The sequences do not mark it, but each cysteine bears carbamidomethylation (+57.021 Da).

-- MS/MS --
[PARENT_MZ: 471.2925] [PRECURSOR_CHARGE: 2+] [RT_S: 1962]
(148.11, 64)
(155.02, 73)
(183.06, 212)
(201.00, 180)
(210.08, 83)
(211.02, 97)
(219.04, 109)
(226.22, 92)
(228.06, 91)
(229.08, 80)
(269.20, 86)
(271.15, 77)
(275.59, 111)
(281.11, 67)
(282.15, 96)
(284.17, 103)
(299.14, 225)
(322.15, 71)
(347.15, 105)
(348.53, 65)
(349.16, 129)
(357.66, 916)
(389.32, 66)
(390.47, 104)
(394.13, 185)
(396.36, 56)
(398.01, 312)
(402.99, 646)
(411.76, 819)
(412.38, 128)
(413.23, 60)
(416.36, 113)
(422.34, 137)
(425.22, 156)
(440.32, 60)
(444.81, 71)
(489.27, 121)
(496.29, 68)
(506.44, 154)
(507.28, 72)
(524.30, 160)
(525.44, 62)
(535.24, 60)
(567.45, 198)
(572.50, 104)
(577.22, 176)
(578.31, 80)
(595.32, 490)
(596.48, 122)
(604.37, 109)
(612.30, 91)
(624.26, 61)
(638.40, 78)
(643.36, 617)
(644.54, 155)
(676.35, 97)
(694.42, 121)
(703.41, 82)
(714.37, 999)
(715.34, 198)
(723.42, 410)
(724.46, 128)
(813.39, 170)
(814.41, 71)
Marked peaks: 714.37 = y8, 357.66 = y8^2, 411.76 = b9^2, 643.36 = y7, 595.32 = b7, 723.42 = b8, 299.14 = b3, 715.34 = y8 M+1, 577.22 = b7-18, 813.39 = y9, 524.30 = b6, 425.22 = a5, 644.54 = y7 M+1, 724.46 = b8 M+1, 596.48 = b7 M+1, 489.27 = y5, 219.04 = y2, 347.15 = y3, 211.02 = b2-17, 282.15 = b3-17, 228.06 = b2, 210.08 = b2-18, 271.15 = a3, 814.41 = y9 M+1, 322.15 = y7^2, 496.29 = a6, 281.11 = b3-18, 525.44 = b6 M+1, 396.36 = b4
Rank 1: KVAPGAAKVT
Certainty: 0.99
Modifications: none; Precursor mass error: -0.1 ppm; Peptide ends: one end was not made by the enzyme; Order taken from the database: none

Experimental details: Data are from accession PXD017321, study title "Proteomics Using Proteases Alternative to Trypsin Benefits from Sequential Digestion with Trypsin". The sample comes from Schizosaccharomyces pombe OY26. The sample: strain: oy26; material: whole cell lysate; extract: in-gel digest with GluC. Enzyme: Glu-C. The peptide ions were fragmented by CID; the mass spectrometer was LTQ Orbitrap Elite. Fragment tolerance: 0.5 m/z.